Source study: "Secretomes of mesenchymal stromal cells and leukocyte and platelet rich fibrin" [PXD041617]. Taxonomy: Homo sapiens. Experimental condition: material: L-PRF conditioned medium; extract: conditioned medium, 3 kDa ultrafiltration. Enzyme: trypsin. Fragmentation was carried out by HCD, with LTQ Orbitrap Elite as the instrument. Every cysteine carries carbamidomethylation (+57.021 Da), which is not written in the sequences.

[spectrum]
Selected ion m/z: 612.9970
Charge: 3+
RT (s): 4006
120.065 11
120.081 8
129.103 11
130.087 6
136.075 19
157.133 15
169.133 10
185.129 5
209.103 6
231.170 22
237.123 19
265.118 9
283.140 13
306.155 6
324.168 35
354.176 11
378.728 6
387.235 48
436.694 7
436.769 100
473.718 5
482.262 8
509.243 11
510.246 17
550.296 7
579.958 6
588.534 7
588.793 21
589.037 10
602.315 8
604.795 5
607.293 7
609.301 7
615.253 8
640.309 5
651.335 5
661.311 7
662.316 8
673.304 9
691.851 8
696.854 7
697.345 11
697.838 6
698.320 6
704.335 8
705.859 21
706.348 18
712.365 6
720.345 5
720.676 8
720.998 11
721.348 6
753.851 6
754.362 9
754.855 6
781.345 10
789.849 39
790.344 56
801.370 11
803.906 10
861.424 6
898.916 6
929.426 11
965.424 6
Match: SVHWYQQKPGQAPVLV
P(correct): 99%
Modified residues: none; Elemental formula: C86H129N23O22; Theoretical neutral mass: 1835.9683 Da; Precursor error: +0.5 ppm; Matched intensity: 27%; Cleavages seen: 8 of 15; From protein: Immunoglobulin lambda variable 3-21 (IGLV3-21, P80748); Location: 50-65; Species: Homo sapiens; Observed mass: 1835.969 Da
Matched peaks:
136.075 Imm-Y
231.170 y2+
283.140 PGQ internal
306.155 b3-H2O+
324.168 b3+
354.176 PGQA internal
510.246 b4+
550.296 PGQAPV internal
673.304 b5+
696.854 b12-H2O++
697.345 b12-NH3++
705.859 b12++
754.362 b13++
801.370 b6+
803.906 b14++
929.426 b7+